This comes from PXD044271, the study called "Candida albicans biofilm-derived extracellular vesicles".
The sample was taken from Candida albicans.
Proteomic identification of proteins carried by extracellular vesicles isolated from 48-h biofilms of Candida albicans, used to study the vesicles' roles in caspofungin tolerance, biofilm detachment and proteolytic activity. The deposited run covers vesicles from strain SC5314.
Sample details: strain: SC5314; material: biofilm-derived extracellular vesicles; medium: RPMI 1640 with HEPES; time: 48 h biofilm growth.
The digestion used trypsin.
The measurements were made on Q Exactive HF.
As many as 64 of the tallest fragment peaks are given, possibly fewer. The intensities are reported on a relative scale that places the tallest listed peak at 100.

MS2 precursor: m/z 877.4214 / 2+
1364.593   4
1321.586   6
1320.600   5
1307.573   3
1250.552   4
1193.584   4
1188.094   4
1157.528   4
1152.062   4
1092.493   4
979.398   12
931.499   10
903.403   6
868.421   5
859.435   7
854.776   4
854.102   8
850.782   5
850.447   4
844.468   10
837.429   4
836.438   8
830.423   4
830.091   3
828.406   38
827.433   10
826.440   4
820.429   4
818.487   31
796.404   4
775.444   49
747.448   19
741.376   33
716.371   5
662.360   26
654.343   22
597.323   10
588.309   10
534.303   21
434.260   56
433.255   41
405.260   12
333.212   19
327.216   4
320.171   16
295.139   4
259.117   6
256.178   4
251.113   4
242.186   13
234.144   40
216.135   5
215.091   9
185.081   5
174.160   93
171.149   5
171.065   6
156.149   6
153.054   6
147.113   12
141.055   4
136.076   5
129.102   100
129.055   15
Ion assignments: y1 (147.113); y2 (234.144); y3 (333.212); y4 (434.260); y5 (597.323); y6 (654.343); y7 (741.376); y8 (828.406); y9 (979.398); y10 (1092.493); y12 (1321.586); b2 (320.171); b3 (433.255); b4 (534.303); b5 (662.360); b6 (775.444); b10 (1157.528); y1-H2O (129.102); y2-H2O (216.135); a3 (405.260); a6 (747.448); prec-H2O++ (868.421); immonium Y (136.076)
Possible identities:
- RYLTQLC(triox)SSGYTVSK - 90%
PTMs: trioxidation on C7; Explained intensity: 61%; Protein match: pH-regulated antigen PRA1 (PRA1, P87020); Organism: Candida albicans; Precursor neutral mass: 1752.828 Da; Order taken from the database: R1-Y2